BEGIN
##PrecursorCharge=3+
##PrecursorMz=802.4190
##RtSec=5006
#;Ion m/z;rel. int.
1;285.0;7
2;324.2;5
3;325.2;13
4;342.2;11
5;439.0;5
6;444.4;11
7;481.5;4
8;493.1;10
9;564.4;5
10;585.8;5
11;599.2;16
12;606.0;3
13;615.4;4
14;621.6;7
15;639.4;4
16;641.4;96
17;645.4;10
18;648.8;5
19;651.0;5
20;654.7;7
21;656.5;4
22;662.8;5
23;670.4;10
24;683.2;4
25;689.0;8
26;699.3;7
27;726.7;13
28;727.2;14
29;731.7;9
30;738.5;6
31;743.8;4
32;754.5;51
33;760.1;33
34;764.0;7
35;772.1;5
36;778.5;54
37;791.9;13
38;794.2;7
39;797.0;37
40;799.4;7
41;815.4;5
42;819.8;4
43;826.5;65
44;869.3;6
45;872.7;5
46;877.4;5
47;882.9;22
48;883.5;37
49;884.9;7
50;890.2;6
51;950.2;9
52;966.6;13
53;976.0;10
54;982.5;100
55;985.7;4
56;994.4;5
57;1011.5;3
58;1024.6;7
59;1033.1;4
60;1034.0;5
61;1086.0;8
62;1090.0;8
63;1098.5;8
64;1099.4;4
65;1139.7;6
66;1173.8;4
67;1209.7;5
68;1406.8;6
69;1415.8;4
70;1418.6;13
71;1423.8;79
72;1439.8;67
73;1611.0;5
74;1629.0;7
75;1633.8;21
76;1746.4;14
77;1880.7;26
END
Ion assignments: y_6 (641.4); y_7 +H (778.5); y_9 +GF (982.5); y_11 2+ +VD (599.2); y_12 2+ +D (656.5); y_13 +K (1439.8); y_15 2+ +PD (826.5); y_18 2+ +AID (976.0); y_19 2+ +N (1033.1); y_20 3+ +L (727.2); y_21 3+ +V (760.1); b_6 (639.4); b_7 +D (754.5); b_9 +PD (966.6); b_11 +KD (1209.7); b_13 +VD (1423.8); b_16 2+ +GFH (882.9); y_15-H2O (1633.8); b_3-NH3 (324.2); b_13-NH3 (1406.8)
Top candidate: KVLNAIDPDKDVDGFHPVNVGR
Estimated probability: 0.99
Chemical formula: C106H169N31O33
Monoisotopic mass: 2404.2499 Da
Backbone bonds with an ion: 12 of 21
Protein: Bifunctional protein FolD (folD, A0A975GM66)
Protein positions: 109-130
Neutral mass: 2404.235 Da
Order not fixed by the main ion series: A5-I6, P8-D9, V12-D13, G14-F15, P17-R22

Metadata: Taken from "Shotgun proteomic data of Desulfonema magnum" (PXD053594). The sample was obtained from Desulfonema magnum str. Montpellier. Recorded for this sample: material: cells; medium: succinate; extract: whole-cell lysate, in-solution tryptic digest (shotgun). Proteins were cut into peptides with trypsin. Analysis was carried out on Bruker Daltonics amaZon series. Fragments were measured at unit resolution, so match them within 0.5 m/z.